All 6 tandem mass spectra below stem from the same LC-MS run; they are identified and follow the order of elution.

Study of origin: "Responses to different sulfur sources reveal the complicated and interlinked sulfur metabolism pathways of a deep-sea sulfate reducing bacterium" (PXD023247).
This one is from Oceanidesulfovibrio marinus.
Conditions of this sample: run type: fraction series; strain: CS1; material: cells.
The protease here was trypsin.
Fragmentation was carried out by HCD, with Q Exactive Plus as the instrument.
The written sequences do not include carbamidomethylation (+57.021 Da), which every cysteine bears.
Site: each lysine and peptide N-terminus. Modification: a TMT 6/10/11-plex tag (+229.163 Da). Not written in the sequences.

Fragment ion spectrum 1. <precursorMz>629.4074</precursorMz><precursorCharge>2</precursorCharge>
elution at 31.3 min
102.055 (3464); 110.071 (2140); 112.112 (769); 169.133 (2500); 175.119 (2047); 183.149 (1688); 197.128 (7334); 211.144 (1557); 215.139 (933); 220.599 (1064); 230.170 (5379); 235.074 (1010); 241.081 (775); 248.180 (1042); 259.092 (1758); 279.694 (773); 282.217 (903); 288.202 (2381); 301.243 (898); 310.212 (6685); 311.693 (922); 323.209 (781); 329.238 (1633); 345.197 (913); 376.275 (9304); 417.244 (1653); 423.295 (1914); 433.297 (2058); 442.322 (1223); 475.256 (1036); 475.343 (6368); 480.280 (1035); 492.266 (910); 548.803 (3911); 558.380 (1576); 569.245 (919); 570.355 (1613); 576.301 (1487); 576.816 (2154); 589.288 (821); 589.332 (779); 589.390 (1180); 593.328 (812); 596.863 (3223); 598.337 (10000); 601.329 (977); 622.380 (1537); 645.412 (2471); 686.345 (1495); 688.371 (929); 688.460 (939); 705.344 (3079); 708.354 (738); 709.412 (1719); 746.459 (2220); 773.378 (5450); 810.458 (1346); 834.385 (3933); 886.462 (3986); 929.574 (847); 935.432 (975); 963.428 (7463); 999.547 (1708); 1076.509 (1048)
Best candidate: VLFVHGK
ID confidence: 90%
Backbone bonds with an ion: 6 of 6; Source protein: DNA-binding protein (DQK91_21300, A0A6P1ZA31)
Assigned peaks:
102.055 (3464) <?>; 110.071 (2140) <H immonium>; 112.112 (769) <?>; 169.133 (2500) <?>; 175.119 (2047) <?>; 183.149 (1688) <?>; 197.128 (7334) <?>; 211.144 (1557) <?>; 215.139 (933) <?>; 220.599 (1064) <?>; 230.170 (5379) <whole tag>; 235.074 (1010) <?>; 241.081 (775) <?>; 248.180 (1042) <?>; 259.092 (1758) <?>; 279.694 (773) <?>; 282.217 (903) <?>; 288.202 (2381) <?>; 301.243 (898) <a1>; 310.212 (6685) <?>; 311.693 (922) <?>; 323.209 (781) <?>; 329.238 (1633) <b1>; 345.197 (913) <?>; 376.275 (9304) <y1>; 417.244 (1653) <?>; 423.295 (1914) <?>; 433.297 (2058) <y2>; 442.322 (1223) <b2>; 475.256 (1036) <?>; 475.343 (6368) <?>; 480.280 (1035) <?>; 492.266 (910) <?>; 548.803 (3911) <?>; 558.380 (1576) <?>; 569.245 (919) <?>; 570.355 (1613) <y3>; 576.301 (1487) <?>; 576.816 (2154) <?>; 589.288 (821) <?>; 589.332 (779) <?>; 589.390 (1180) <b3>; 593.328 (812) <?>; 596.863 (3223) <?>; 598.337 (10000) <?>; 601.329 (977) <?>; 622.380 (1537) <?>; 645.412 (2471) <?>; 686.345 (1495) <?>; 688.371 (929) <?>; 688.460 (939) <b4>; 705.344 (3079) <?>; 708.354 (738) <?>; 709.412 (1719) <?>; 746.459 (2220) <?>; 773.378 (5450) <?>; 810.458 (1346) <?>; 834.385 (3933) <?>; 886.462 (3986) <?>; 929.574 (847) <y6>; 935.432 (975) <?>; 963.428 (7463) <?>; 999.547 (1708) <?>; 1076.509 (1048) <?>

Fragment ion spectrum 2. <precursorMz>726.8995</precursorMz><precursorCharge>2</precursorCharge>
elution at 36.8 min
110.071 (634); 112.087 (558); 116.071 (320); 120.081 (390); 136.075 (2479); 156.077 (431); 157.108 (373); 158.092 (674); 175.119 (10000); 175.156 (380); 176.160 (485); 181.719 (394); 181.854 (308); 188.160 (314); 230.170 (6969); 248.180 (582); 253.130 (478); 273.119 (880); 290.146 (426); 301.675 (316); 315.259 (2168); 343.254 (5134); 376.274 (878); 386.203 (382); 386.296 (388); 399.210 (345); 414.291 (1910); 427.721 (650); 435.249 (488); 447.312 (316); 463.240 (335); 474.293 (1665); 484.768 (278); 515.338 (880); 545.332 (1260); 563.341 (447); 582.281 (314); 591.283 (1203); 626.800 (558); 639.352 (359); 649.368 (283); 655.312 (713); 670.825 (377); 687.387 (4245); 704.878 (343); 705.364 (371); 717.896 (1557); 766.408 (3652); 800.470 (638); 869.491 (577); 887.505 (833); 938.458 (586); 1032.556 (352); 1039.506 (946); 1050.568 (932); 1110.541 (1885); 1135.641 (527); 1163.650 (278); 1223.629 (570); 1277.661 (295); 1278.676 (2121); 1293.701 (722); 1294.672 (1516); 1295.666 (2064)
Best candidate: LATGDLSYIDR
ID confidence: 99%
Backbone bonds with an ion: 9 of 10; Source protein: Phenylacetate--CoA ligase (DQK91_10110, A0A6P1ZHX6)
Assigned peaks:
110.071 (634) <?>; 112.087 (558) <R-NH3 immonium>; 116.071 (320) <?>; 120.081 (390) <?>; 136.075 (2479) <Y immonium>; 156.077 (431) <?>; 157.108 (373) <y1-H2O>; 158.092 (674) <y1-NH3>; 175.119 (10000) <y1>; 175.156 (380) <?>; 176.160 (485) <?>; 181.719 (394) <?>; 181.854 (308) <?>; 188.160 (314) <?>; 230.170 (6969) <whole tag>; 248.180 (582) <?>; 253.130 (478) <?>; 273.119 (880) <y2-NH3>; 290.146 (426) <y2>; 301.675 (316) <?>; 315.259 (2168) <a1>; 343.254 (5134) <b1>; 376.274 (878) <?>; 386.203 (382) <y3-NH3>; 386.296 (388) <a2>; 399.210 (345) <?>; 414.291 (1910) <b2>; 427.721 (650) <?>; 435.249 (488) <?>; 447.312 (316) <?>; 463.240 (335) <?>; 474.293 (1665) <?>; 484.768 (278) <?>; 515.338 (880) <b3>; 545.332 (1260) <?>; 563.341 (447) <?>; 582.281 (314) <?>; 591.283 (1203) <?>; 626.800 (558) <?>; 639.352 (359) <?>; 649.368 (283) <?>; 655.312 (713) <?>; 670.825 (377) <?>; 687.387 (4245) <b5>; 704.878 (343) <?>; 705.364 (371) <?>; 717.896 (1557) <parent-H2O++>; 766.408 (3652) <y6>; 800.470 (638) <b6>; 869.491 (577) <b7-H2O>; 887.505 (833) <b7>; 938.458 (586) <y8>; 1032.556 (352) <b8-H2O>; 1039.506 (946) <y9>; 1050.568 (932) <b8>; 1110.541 (1885) <y10>; 1135.641 (527) <?>; 1163.650 (278) <b9>; 1223.629 (570) <?>; 1277.661 (295) <?>; 1278.676 (2121) <b10>; 1293.701 (722) <?>; 1294.672 (1516) <?>; 1295.666 (2064) <?>

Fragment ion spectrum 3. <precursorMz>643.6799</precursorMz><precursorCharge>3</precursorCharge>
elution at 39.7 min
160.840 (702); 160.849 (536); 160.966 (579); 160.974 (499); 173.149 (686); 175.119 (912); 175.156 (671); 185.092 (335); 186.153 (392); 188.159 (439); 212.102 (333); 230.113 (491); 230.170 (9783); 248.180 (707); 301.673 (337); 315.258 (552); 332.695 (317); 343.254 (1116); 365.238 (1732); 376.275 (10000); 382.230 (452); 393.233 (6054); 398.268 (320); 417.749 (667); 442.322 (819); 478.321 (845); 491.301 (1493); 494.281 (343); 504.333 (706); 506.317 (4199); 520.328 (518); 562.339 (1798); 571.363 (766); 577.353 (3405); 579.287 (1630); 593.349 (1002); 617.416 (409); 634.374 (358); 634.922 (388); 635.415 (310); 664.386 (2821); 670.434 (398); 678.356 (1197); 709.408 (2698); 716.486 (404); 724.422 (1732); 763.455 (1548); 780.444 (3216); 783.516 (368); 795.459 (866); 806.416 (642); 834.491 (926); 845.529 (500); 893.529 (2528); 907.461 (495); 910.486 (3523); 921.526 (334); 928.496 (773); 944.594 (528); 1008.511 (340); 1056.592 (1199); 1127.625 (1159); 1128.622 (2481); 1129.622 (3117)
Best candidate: TYVAVASTTQVADFAR
ID confidence: 90%
Backbone bonds with an ion: 11 of 15; Source protein: ABC transporter substrate-binding protein (DQK91_02325, A0A6P1ZQC5)
Assigned peaks:
160.840 (702) <?>; 160.849 (536) <?>; 160.966 (579) <?>; 160.974 (499) <?>; 173.149 (686) <?>; 175.119 (912) <y1>; 175.156 (671) <?>; 185.092 (335) <?>; 186.153 (392) <?>; 188.159 (439) <?>; 212.102 (333) <?>; 230.113 (491) <?>; 230.170 (9783) <whole tag>; 248.180 (707) <?>; 301.673 (337) <?>; 315.258 (552) <?>; 332.695 (317) <?>; 343.254 (1116) <?>; 365.238 (1732) <?>; 376.275 (10000) <?>; 382.230 (452) <?>; 393.233 (6054) <?>; 398.268 (320) <?>; 417.749 (667) <?>; 442.322 (819) <?>; 478.321 (845) <?>; 491.301 (1493) <?>; 494.281 (343) <b2>; 504.333 (706) <?>; 506.317 (4199) <?>; 520.328 (518) <?>; 562.339 (1798) <?>; 571.363 (766) <?>; 577.353 (3405) <?>; 579.287 (1630) <y5>; 593.349 (1002) <b3>; 617.416 (409) <?>; 634.374 (358) <?>; 634.922 (388) <?>; 635.415 (310) <?>; 664.386 (2821) <b4>; 670.434 (398) <?>; 678.356 (1197) <y6>; 709.408 (2698) <?>; 716.486 (404) <?>; 724.422 (1732) <?>; 763.455 (1548) <b5>; 780.444 (3216) <?>; 783.516 (368) <?>; 795.459 (866) <?>; 806.416 (642) <y7>; 834.491 (926) <b6>; 845.529 (500) <?>; 893.529 (2528) <?>; 907.461 (495) <y8>; 910.486 (3523) <?>; 921.526 (334) <b7>; 928.496 (773) <?>; 944.594 (528) <?>; 1008.511 (340) <y9>; 1056.592 (1199) <?>; 1127.625 (1159) <?>; 1128.622 (2481) <?>; 1129.622 (3117) <?>
Further peaks fit a co-eluting peptide: YLAFADK [z=2] - y1 376.275, y2 491.301, b2 506.317, y3 562.339, b3 577.353, y4 709.408, b4 724.422, y5 780.444, b5 795.459, y6 893.529, b6 910.486

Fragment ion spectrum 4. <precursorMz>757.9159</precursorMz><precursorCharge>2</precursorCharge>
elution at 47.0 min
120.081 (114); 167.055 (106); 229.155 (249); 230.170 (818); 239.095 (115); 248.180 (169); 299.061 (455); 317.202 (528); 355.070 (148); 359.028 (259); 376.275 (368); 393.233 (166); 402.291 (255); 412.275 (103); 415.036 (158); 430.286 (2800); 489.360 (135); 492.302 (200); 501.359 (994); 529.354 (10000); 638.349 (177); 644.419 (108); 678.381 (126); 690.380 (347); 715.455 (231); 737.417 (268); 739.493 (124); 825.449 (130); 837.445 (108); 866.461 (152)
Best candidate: YVWFPGCK
ID confidence: 90%
Backbone bonds with an ion: 5 of 7
Assigned peaks:
120.081 (114) <F immonium>; 167.055 (106) <?>; 229.155 (249) <?>; 230.170 (818) <whole tag>; 239.095 (115) <?>; 248.180 (169) <?>; 299.061 (455) <?>; 317.202 (528) <?>; 355.070 (148) <?>; 359.028 (259) <?>; 376.275 (368) <y1>; 393.233 (166) <b1>; 402.291 (255) <?>; 412.275 (103) <?>; 415.036 (158) <?>; 430.286 (2800) <?>; 489.360 (135) <?>; 492.302 (200) <b2>; 501.359 (994) <?>; 529.354 (10000) <?>; 638.349 (177) <?>; 644.419 (108) <?>; 678.381 (126) <b3>; 690.380 (347) <y4>; 715.455 (231) <?>; 737.417 (268) <?>; 739.493 (124) <?>; 825.449 (130) <b4>; 837.445 (108) <y5>; 866.461 (152) <?>

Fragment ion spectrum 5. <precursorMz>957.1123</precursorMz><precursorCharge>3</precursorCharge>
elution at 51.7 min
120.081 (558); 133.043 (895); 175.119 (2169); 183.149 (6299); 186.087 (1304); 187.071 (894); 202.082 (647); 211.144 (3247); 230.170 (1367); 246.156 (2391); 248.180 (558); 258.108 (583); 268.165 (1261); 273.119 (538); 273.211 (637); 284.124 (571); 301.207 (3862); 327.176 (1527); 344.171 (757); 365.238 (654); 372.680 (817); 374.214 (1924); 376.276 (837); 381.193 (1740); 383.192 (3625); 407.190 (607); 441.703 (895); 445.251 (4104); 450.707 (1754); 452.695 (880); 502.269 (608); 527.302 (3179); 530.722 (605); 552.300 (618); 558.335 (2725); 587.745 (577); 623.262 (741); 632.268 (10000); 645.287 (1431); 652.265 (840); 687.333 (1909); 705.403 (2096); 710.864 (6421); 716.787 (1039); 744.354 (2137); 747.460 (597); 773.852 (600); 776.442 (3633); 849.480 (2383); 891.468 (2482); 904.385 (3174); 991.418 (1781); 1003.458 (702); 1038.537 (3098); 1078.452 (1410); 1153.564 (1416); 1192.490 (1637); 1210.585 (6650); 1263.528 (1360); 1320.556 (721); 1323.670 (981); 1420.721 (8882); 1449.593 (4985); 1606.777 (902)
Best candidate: APECGCSSNAGEPLGDFDAFLAQAR
ID confidence: 99%
Backbone bonds with an ion: 23 of 24; Source protein: Radical SAM protein (E8L03_11905, A0ABX6NNY3)
Assigned peaks:
120.081 (558) <F immonium>; 133.043 (895) <C(cam) immonium>; 175.119 (2169) <y1>; 183.149 (6299) <internal-PL-CO>; 186.087 (1304) <internal-NA>; 187.071 (894) <internal-GE>; 202.082 (647) <internal-SN>; 211.144 (3247) <internal-PL>; 230.170 (1367) <whole tag>; 246.156 (2391) <y2>; 248.180 (558) <?>; 258.108 (583) <internal-AGE>; 268.165 (1261) <internal-PLG>; 273.119 (538) <internal-SNA>; 273.211 (637) <a1>; 284.124 (571) <internal-GEP>; 301.207 (3862) <b1>; 327.176 (1527) <?>; 344.171 (757) <?>; 365.238 (654) <?>; 372.680 (817) <?>; 374.214 (1924) <y3>; 376.276 (837) <?>; 381.193 (1740) <?>; 383.192 (3625) <internal-PLGD>; 407.190 (607) <?>; 441.703 (895) <?>; 445.251 (4104) <y4>; 450.707 (1754) <?>; 452.695 (880) <?>; 502.269 (608) <?>; 527.302 (3179) <b3>; 530.722 (605) <?>; 552.300 (618) <?>; 558.335 (2725) <y5>; 587.745 (577) <?>; 623.262 (741) <?>; 632.268 (10000) <?>; 645.287 (1431) <internal-PLGDFD>; 652.265 (840) <?>; 687.333 (1909) <b4>; 705.403 (2096) <y6>; 710.864 (6421) <y13++>; 716.787 (1039) <?>; 744.354 (2137) <b5>; 747.460 (597) <?>; 773.852 (600) <?>; 776.442 (3633) <y7>; 849.480 (2383) <?>; 891.468 (2482) <y8>; 904.385 (3174) <b6>; 991.418 (1781) <b7>; 1003.458 (702) <?>; 1038.537 (3098) <y9>; 1078.452 (1410) <b8>; 1153.564 (1416) <y10>; 1192.490 (1637) <b9>; 1210.585 (6650) <y11>; 1263.528 (1360) <b10>; 1320.556 (721) <b11>; 1323.670 (981) <y12>; 1420.721 (8882) <y13>; 1449.593 (4985) <b12>; 1606.777 (902) <y15>

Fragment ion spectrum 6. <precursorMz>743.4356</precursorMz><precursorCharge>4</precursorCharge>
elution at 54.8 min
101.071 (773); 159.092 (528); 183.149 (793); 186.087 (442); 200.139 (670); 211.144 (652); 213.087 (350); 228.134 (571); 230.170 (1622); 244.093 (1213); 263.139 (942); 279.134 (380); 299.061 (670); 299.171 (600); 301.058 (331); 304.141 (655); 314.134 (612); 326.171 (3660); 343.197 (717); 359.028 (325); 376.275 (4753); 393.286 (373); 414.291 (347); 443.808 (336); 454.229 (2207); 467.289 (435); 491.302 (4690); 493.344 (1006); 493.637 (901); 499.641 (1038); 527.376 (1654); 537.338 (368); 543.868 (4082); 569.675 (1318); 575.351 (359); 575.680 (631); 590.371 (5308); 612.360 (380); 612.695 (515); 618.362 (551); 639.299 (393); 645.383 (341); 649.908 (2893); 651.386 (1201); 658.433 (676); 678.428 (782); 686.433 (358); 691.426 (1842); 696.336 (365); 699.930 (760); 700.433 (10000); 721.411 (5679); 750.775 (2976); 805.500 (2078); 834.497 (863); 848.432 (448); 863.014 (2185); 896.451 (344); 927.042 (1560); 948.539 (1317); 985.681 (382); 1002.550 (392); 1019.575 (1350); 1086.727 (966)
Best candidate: KVVTVTPDTPLDQVANLMVDK
ID confidence: 99%
Backbone bonds with an ion: 16 of 20; Source protein: CBS domain-containing protein (DQK91_06750, A0A6P1ZIB9)
Assigned peaks:
101.071 (773) <Q immonium>; 159.092 (528) <?>; 183.149 (793) <internal-PL-CO>; 186.087 (442) <internal-AN>; 200.139 (670) <internal-QV-CO>; 211.144 (652) <internal-PL>; 213.087 (350) <internal-PD>; 228.134 (571) <internal-QV>; 230.170 (1622) <whole tag>; 244.093 (1213) <internal-DQ>; 263.139 (942) <?>; 279.134 (380) <?>; 299.061 (670) <?>; 299.171 (600) <internal-QVA>; 301.058 (331) <?>; 304.141 (655) <?>; 314.134 (612) <internal-TPD>; 326.171 (3660) <internal-PLD>; 343.197 (717) <?>; 359.028 (325) <?>; 376.275 (4753) <y1>; 393.286 (373) <b3++>; 414.291 (347) <?>; 443.808 (336) <b4++>; 454.229 (2207) <internal-PLDQ>; 467.289 (435) <?>; 491.302 (4690) <y2>; 493.344 (1006) <b5++>; 493.637 (901) <?>; 499.641 (1038) <?>; 527.376 (1654) <?>; 537.338 (368) <?>; 543.868 (4082) <b6++>; 569.675 (1318) <?>; 575.351 (359) <?>; 575.680 (631) <?>; 590.371 (5308) <y3>; 612.360 (380) <?>; 612.695 (515) <?>; 618.362 (551) <?>; 639.299 (393) <internal-PDTPLD>; 645.383 (341) <?>; 649.908 (2893) <b8++>; 651.386 (1201) <?>; 658.433 (676) <?>; 678.428 (782) <?>; 686.433 (358) <?>; 691.426 (1842) <b9-H2O++>; 696.336 (365) <?>; 699.930 (760) <?>; 700.433 (10000) <b9++>; 721.411 (5679) <y4>; 750.775 (2976) <?>; 805.500 (2078) <b11++>; 834.497 (863) <y5>; 848.432 (448) <?>; 863.014 (2185) <b12++>; 896.451 (344) <?>; 927.042 (1560) <b13++>; 948.539 (1317) <y6>; 985.681 (382) <b5>; 1002.550 (392) <y7-NH3>; 1019.575 (1350) <y7>; 1086.727 (966) <b6>